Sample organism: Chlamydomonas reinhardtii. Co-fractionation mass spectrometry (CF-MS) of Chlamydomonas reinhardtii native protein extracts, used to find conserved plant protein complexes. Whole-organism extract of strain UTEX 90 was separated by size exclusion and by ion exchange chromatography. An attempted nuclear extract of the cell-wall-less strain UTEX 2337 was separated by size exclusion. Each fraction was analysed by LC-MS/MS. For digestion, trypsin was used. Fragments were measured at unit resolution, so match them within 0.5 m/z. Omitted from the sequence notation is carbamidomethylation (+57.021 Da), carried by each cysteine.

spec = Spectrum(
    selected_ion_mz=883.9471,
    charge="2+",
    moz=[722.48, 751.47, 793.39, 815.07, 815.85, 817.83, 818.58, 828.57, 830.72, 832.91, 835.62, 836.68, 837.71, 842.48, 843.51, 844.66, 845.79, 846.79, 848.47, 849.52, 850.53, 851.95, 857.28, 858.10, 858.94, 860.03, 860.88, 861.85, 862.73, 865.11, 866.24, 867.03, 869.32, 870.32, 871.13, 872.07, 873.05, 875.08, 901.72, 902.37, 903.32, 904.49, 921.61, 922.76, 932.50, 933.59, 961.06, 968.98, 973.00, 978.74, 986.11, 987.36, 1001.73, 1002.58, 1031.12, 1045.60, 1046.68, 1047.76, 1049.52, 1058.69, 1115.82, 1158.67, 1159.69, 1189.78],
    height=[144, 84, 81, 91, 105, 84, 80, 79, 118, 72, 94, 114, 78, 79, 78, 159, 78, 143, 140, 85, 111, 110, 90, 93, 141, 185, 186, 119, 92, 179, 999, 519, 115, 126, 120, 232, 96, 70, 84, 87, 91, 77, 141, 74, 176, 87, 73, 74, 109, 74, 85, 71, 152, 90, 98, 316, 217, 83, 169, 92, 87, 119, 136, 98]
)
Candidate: FFDAGAILDDIQSAVGK
Certainty: 0.90
Molecular formula: C80H123N19O26
Precursor mass error: -5.1 ppm
Share of listed intensity explained: 13%
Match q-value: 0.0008
Species: Chlamydomonas reinhardtii
Precursor neutral mass: 1765.880 Da
Fragment annotation:
722.48: b7
835.62: b8
875.08: parent-H2O 2+
932.50: y9 or b9-H2O
1045.60: y10
1046.68: y10 isotope
1158.67: y11